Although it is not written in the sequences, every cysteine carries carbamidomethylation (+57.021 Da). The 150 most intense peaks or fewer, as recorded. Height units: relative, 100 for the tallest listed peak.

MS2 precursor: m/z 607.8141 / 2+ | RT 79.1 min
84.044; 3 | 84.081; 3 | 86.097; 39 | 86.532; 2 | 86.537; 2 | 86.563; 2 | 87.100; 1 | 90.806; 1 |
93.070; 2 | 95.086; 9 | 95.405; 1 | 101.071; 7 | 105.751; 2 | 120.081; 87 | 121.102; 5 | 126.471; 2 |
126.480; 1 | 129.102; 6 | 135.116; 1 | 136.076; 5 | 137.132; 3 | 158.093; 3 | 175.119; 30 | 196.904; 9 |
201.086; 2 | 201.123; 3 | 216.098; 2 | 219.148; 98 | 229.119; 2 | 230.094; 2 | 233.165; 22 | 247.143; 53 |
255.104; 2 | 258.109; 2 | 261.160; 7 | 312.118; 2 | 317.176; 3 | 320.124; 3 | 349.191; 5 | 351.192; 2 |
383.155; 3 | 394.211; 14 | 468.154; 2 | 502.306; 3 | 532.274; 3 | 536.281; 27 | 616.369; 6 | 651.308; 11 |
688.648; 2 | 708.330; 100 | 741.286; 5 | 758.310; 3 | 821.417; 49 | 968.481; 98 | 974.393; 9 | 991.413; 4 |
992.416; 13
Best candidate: FVFLGDFVDR
Match confidence: firm, 99%
Error: +0.4 ppm
Intensity explained: 82%
Backbone bonds with an ion: 6 of 9
Source protein: Serine/threonine-protein phosphatase (SMACR_08534, A0A8S8ZI02)
Species: Sordaria macrospora
Residues the ladder does not order: F1-V2, F7-D9
Interpreted peaks:
ion	m/z
y_1	175.12
y_4	536.28
y_5	651.31
y_6	708.33
y_7	821.42
y_8	968.48
b_2	247.14
b_3	394.21
y_1-NH3	158.09
a_2	219.15
internal FL-CO	233.17
internal FL	261.16
internal GDF	320.12
imm(L/I)	86.10
imm(F)	120.08

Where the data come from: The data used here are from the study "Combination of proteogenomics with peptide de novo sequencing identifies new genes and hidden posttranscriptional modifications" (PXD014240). Sample: Sordaria macrospora. Sample conditions: strain: R19027 (wild type); genotype: wild type; genome: PRJNA391581; material: mycelium; time: 7 days; medium: BMM liquid medium; method: trypsin digestion, pH 8. The proteins had been digested by trypsin.